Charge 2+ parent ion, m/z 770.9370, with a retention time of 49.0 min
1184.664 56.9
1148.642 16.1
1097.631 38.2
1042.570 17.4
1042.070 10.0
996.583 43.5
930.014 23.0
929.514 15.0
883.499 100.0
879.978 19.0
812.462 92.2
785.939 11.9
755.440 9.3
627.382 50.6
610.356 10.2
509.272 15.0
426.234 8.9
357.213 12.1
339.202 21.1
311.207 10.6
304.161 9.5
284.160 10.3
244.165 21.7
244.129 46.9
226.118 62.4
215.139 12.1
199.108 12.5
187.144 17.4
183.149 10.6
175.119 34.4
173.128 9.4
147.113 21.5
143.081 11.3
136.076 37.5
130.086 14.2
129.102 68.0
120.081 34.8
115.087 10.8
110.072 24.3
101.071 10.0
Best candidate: AATLSTLAGQPLLER (0.99)
Chemical formula: C67H117N19O22
Theoretical neutral mass: 1539.8621 Da
Error: -1.7 ppm
Explained intensity: 62%
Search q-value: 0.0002
Observed mass: 1539.859 Da
Assignments: 101.071: Q immonium, 115.087: a2, 143.081: b2, 175.119: y1, 187.144: internal TL-CO, 215.139: internal TL, 226.118: b3-H2O, 244.129: b3, 304.161: y2, 339.202: b4-H2O, 357.213: b4, 426.234: b5-H2O, 610.356: y5-NH3, 627.382: y5, 755.440: y6, 812.462: y7, 883.499: y8, 996.583: y9, 1097.631: y10, 1184.664: y11

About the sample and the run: Enzyme: trypsin. Acquisition was done on Q Exactive HF-X.